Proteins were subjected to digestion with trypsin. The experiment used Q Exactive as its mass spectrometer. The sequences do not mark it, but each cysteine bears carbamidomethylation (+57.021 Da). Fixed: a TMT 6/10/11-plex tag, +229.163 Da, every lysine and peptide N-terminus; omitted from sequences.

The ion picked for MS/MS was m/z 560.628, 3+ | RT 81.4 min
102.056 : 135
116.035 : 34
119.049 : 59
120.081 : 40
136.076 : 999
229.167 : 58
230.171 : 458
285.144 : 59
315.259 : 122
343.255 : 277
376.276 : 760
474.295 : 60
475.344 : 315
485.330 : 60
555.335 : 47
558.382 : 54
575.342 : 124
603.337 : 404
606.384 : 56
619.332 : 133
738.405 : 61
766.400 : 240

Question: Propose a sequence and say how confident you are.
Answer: LMEYYEM[Oxidation]VK
Estimated probability: 0.98

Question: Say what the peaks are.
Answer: Imm-E = 102.056; Imm-Y = 136.076; cleaved tag = 230.171; a1 = 315.259; b1 = 343.255; y1 = 376.276; b2 = 474.295; y2 = 475.344; y3-CH4SO = 558.382; a3 = 575.342; b3 = 603.337; a4 = 738.405; b4 = 766.400

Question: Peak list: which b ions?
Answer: b1, b2, b3 and b4.

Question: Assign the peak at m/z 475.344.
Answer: m/z 475.344 is due to y2, that is, the last 2 residues (VK), charge 1+.